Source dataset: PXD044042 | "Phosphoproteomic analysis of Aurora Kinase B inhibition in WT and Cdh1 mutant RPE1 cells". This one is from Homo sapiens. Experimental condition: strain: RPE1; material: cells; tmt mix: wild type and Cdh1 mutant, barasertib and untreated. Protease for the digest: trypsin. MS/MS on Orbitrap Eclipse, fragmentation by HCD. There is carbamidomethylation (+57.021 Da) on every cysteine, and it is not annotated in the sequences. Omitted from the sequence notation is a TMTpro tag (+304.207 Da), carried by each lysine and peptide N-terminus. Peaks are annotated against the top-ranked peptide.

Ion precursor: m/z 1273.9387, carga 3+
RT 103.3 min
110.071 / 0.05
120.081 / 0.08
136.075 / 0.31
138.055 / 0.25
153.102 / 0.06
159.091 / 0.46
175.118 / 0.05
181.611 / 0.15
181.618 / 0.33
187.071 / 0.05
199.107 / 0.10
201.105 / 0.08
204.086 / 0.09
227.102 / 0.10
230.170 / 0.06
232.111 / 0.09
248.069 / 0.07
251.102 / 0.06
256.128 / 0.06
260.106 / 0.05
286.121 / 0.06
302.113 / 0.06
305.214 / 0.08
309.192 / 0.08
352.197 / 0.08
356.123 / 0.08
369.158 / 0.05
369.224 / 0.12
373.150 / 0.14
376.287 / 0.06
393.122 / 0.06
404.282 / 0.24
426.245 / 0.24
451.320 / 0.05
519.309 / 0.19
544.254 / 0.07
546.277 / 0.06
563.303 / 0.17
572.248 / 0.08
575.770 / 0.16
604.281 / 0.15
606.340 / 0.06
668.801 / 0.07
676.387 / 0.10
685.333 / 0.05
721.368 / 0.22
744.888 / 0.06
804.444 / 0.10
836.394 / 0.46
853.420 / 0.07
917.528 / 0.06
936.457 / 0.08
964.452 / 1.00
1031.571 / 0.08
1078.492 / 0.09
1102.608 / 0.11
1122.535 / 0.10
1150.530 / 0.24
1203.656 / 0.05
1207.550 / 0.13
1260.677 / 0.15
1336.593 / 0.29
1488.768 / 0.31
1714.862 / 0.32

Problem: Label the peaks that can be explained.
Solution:
175.118  y1
369.224  y3
426.245  y4
563.303  y5
676.387  y6
804.444  y7
917.528  y8
1031.571  y9
1102.608  y10
1203.656  y11
1260.677  y12
1488.768  y14
744.888  y14++
1714.862  y16
404.282  b1
519.309  b2
606.340  b3
721.368  b4
836.394  b5
964.452  b6
1150.530  b7
1207.550  b8
1336.593  b9
352.197  y3-NH3
546.277  y5-NH3
376.287  a1
936.457  a6
1122.535  a7
187.071  int. GE
199.107  int. PE-CO
227.102  int. PE
232.111  int. CV-CO
248.069  int. SC
251.102  int. YS
260.106  int. CV
286.121  int. PMG
373.150  int. WGE
572.248  int. PMGTAN
110.071  Imm-H
120.081  Imm-F
136.075  Imm-Y
159.091  Imm-W
305.214  intact tag

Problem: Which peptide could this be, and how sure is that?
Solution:
* VDSDDQWGEYSCVFLPEPMGTANIQLHGPPR, near certain, 99%

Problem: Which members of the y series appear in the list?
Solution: y1, y3, y4, y5, y6, y7, y8, y9, y10, y11, y12, y14 and y16.